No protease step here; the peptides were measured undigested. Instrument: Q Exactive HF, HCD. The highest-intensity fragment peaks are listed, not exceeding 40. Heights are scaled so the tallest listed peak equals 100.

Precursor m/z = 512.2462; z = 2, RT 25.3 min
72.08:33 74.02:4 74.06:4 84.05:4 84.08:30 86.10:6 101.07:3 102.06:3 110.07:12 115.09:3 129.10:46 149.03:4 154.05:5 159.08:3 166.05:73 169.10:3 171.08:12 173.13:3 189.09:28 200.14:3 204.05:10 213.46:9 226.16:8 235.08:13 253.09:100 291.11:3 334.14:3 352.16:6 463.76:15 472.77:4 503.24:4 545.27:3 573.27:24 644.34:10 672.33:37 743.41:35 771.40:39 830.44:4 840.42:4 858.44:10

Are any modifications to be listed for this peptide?
Yes. Present: oxidation on M9.

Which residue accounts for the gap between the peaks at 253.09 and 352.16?
gap=99.07; residue=valine (V); residue mass=99.07

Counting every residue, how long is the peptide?
A total of 9 residues.

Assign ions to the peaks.
  72.08 imm(V)
  74.06 imm(T)
  84.05 imm(E-H2O)
  102.06 imm(E)
  159.08 TG internal
  166.05 y1
  189.09 y2-CH4SO
  235.08 y2-H2O
  253.09 y2
  334.14 y3-H2O
  352.16 y3
  503.24 precursor-H2O^2
  545.27 a5
  573.27 b5
  644.34 a6
  672.33 b6
  743.41 a7
  771.40 b7
  830.44 a8
  840.42 b8-H2O
  858.44 b8

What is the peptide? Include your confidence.
RETGEVVSM(ox), confident, 99%

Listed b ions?
b5, b6, b7 and b8.

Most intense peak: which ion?
Peak at m/z 253.09, assigned y2: the last 2 residues (SM), charge 1+.

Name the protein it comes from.
A disintegrin and metalloproteinase with thrombospondin motifs 2 (ADAMTS2, O95450), residues 662 to 670.